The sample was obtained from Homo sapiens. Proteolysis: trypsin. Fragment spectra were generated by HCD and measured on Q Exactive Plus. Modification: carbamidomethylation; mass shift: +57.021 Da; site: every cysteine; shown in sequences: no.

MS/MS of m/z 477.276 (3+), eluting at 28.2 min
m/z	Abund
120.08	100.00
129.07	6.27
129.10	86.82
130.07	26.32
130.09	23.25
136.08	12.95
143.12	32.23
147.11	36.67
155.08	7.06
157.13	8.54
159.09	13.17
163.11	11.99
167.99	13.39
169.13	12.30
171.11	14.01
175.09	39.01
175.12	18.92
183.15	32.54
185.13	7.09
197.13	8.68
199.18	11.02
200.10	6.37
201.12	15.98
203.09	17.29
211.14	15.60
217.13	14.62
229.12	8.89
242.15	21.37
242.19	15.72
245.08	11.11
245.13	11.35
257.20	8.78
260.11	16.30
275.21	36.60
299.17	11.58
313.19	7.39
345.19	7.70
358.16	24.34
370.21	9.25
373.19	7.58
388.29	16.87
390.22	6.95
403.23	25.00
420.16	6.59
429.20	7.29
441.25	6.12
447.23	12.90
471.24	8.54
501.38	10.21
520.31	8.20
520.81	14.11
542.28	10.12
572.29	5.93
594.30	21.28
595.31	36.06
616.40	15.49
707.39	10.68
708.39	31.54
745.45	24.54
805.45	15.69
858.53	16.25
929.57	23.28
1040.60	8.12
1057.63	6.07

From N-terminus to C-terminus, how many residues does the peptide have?
13 residues long.

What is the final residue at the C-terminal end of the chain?
K, lysine.

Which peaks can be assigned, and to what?
129.10 y1-H2O | 130.09 y1-NH3 | 147.11 y1 | 175.09 a2 | 203.09 b2 | 242.15 internal-AGL | 257.20 y2-H2O | 260.11 b3 | 275.21 y2 | 299.17 internal-GLQ | 313.19 internal-LQA | 345.19 a4 | 358.16 internal-LED | 370.21 internal-AGLQ | 373.19 b4 | 388.29 y3 | 429.20 internal-ALED | 501.38 y4 | 520.31 y9-H2O²⁺ | 572.29 b6 | 616.40 y5 | 745.45 y6 | 858.53 y7 | 929.57 y8 | 1040.60 y9-NH3 | 1057.63 y9

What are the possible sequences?
MAGLQALEDIIKK (prob. 0.99)
Looks chimeric with: FPLFGGWK, 2+, precursor 476.26. Ions: 245.13 b2 | 390.22 y3 | 447.23 y4 | 594.30 y5 | 707.39 y6